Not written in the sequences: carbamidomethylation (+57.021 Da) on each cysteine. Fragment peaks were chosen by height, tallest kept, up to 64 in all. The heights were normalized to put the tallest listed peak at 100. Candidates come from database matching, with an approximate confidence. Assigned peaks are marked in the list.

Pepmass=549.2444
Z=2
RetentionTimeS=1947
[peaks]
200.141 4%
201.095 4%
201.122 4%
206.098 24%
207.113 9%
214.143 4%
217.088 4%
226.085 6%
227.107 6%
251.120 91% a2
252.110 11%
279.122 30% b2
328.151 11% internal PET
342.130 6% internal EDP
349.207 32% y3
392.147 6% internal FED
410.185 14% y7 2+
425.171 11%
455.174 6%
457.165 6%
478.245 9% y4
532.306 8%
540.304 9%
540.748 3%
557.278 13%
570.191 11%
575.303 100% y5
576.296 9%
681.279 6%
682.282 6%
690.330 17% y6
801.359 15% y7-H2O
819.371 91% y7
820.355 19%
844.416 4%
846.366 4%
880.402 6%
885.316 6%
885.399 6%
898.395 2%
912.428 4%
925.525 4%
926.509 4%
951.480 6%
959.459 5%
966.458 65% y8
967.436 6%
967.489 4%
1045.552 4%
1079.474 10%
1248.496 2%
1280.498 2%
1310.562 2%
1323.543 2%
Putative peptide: MFEDPETTK
Reliability: 99%
Chemical formula: C47H72N10O18S | Calculated mass: 1096.4747 Da | Precursor mass error: -0.4 ppm | Matched intensity: 64% | Backbone bonds with an ion: 6 of 8 | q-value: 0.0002 | Order taken from the database: T7-K9

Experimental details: This sample is of Oncorhynchus mykiss origin. enzyme=trypsin. For these measurements the instrument was TripleTOF 5600.